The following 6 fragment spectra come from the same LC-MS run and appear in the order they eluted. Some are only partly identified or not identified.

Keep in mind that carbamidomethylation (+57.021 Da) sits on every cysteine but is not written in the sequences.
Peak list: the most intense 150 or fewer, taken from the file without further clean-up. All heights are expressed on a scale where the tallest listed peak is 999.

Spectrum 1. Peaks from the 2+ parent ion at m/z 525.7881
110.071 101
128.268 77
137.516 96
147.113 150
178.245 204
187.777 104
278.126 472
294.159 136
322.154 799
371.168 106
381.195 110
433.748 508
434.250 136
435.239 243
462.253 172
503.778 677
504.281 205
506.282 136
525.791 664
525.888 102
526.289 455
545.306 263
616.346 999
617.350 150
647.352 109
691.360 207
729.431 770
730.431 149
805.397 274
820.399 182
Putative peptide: [+26.0157]-TGHLAANNVK [strong, 90%]
Theoretical neutral mass: 1049.5618 Da
Error: -0.1 ppm
Share of listed intensity explained: 73%
Neutral mass: 1049.562 Da
Residues whose order the peaks leave open: A6-N7
Fragment assignments:
- 110.071: immonium H
- 147.113: y1
- 294.159: a3
- 322.154: b3
- 371.168: int(AANN)
- 433.748: y8++
- 434.250: y8++ 13C
- 435.239: b4
- 462.253: y9++
- 506.282: b5
- 525.791: p++
- 526.289: p++ 13C
- 545.306: y5
- 616.346: y6
- 617.350: y6 13C
- 691.360: b7
- 729.431: y7
- 730.431: y7 13C
- 805.397: b8

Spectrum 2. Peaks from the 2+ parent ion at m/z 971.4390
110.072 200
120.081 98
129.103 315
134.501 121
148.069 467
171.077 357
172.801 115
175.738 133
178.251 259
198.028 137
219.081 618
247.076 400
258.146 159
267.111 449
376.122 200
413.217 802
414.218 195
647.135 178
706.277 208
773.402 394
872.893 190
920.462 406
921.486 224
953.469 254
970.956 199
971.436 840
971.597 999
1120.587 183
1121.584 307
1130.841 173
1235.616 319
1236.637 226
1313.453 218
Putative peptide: DMESDKDSLFFNVHEK with an M+1 precursor [strong, 90%]
Theoretical neutral mass: 1939.8622 Da
Share of listed intensity explained: 51%
Neutral mass: 1940.863 Da (M+1 peak)
Residues whose order the peaks leave open: D1-M2, S4-K6, S8-L9, F11-V13, H14-K16
Fragment assignments:
- 110.072: immonium H
- 120.081: immonium F
- 129.103: y1-H2O
- 219.081: a2
- 247.076: b2
- 258.146: y2-H2O
- 267.111: int(HE)
- 376.122: b3
- 413.217: y3
- 414.218: y3 13C
- 706.277: b6
- 773.402: y6
- 920.462: y7
- 1120.587: y9
- 1121.584: y9 13C
- 1235.616: y10

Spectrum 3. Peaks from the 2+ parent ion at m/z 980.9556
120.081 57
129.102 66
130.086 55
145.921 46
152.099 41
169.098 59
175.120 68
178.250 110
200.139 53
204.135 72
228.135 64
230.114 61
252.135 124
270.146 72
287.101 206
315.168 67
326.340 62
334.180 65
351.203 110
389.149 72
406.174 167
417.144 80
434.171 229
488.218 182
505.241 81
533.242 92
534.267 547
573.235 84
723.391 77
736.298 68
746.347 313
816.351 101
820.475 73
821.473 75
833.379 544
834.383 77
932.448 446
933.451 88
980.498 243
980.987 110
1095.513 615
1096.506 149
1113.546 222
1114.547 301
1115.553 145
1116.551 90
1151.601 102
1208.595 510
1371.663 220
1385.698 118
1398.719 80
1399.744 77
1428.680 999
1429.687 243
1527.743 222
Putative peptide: N[+0.9840]GNFVGYLYVSPDGNTSR [weak, 55%]; NGN[+0.9840]FVGYLYVSPDGNTSR [very weak, 35%]
Localization is not certain.
Neutral mass: 1959.897 Da
Fragment assignments under the best match:
- 120.081: immonium F
- 175.120: y1
- 287.101: b3
- 334.180: int(GYL)
- 406.174: a4
- 417.144: b4-NH3
- 434.171: b4
- 505.241: a5
- 533.242: b5
- 534.267: y5
- 573.235: b6-NH3
- 736.298: b7-NH3
- 746.347: y7
- 816.351: y8-NH3
- 833.379: y8
- 834.383: y8 13C
- 932.448: y9
- 933.451: y9 13C
- 1095.513: y10
- 1208.595: y11
- 1371.663: y12
- 1428.680: y13
- 1429.687: y13 13C
- 1527.743: y14

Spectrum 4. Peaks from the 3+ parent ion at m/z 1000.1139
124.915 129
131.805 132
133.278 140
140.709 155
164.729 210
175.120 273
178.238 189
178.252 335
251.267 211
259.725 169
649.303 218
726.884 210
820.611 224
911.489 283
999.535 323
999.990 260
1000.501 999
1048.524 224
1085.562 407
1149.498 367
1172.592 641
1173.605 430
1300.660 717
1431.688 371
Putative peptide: IAACFDNEEVGSDSAMGASSSFTEFVLR with an M+1 precursor [strong, 90%]
Theoretical neutral mass: 2996.3168 Da
Share of listed intensity explained: 46%
Neutral mass: 2997.320 Da (M+1 peak)
Residues whose order the peaks leave open: I1-V10, G11-A15, G17-A18, F22-L27
Fragment assignments:
- 175.120: y1
- 911.489: y7
- 1085.562: y9
- 1149.498: b10
- 1172.592: y10
- 1173.605: y10 13C
- 1300.660: y12
- 1431.688: y13

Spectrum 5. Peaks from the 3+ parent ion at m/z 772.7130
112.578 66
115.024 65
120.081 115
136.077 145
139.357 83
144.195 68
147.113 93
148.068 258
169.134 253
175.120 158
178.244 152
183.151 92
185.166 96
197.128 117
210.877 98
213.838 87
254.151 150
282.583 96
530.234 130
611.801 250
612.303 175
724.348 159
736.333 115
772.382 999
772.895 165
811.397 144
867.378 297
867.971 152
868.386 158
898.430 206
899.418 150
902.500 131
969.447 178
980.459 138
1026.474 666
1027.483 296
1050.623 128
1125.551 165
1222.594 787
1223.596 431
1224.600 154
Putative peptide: LAM[+15.9949]QEFMILPVGASSFAEAMR with an M+1 precursor [moderate, 80%]; LAMQEFM[+15.9949]ILPVGASSFAEAMR with an M+1 precursor [very weak, 5%]
Localization is not certain.
Neutral mass: 2315.117 Da (M+1 peak)
Fragment assignments under the best match:
- 120.081: immonium F
- 169.134: int(PV-CO)
- 175.120: y1
- 197.128: int(PV)
- 254.151: int(PVG)
- 611.801: y12++
- 612.303: y12++ 13C
- 724.348: y6
- 736.333: b6
- 772.382: p+++
- 867.378: b7
- 868.386: b7 13C
- 969.447: y9
- 980.459: b8
- 1026.474: y10
- 1027.483: y10 13C
- 1125.551: y11
- 1222.594: y12
- 1223.596: y12 13C
- 1224.600: y12 13C2

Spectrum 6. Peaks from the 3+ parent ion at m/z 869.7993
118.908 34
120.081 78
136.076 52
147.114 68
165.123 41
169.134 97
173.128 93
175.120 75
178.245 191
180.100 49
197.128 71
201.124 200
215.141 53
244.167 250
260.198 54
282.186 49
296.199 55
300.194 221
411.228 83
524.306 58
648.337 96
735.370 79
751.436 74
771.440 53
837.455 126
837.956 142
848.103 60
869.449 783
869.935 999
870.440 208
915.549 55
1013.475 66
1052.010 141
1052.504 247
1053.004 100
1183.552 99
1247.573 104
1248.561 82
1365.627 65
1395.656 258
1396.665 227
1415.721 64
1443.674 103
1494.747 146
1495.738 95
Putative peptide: SIVLPVVDLINPVSFDYSPSM[+15.9949]VAK with an M+1 precursor [strong, 85%]
Theoretical neutral mass: 2605.3713 Da
Share of listed intensity explained: 22%
Neutral mass: 2606.376 Da (M+1 peak)
Residues whose order the peaks leave open: S1-I2, L4-N11, P12-V13, S14-F15, D16-Y17, P19-A23
Fragment assignments:
- 120.081: immonium F
- 136.076: immonium Y
- 147.114: y1
- 173.128: a2
- 201.124: b2
- 282.186: b3-H2O
- 296.199: int(PVV)
- 300.194: b3
- 411.228: int(PVVD)
- 524.306: int(PVVDL)
- 648.337: y6
- 735.370: y7
- 1013.475: y9
- 1247.573: y11
- 1443.674: y13

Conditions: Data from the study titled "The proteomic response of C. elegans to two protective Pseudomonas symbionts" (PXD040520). Organism(s): Caenorhabditis elegans. The sample: material: whole body; genotype: wild type; treatment: Pseudomonas lurida MYb11; time: 12 h post L4 (young adult); medium: peptone-free medium plates. Digestion enzyme: trypsin. Instrument: Orbitrap Fusion Lumos; fragmentation: HCD.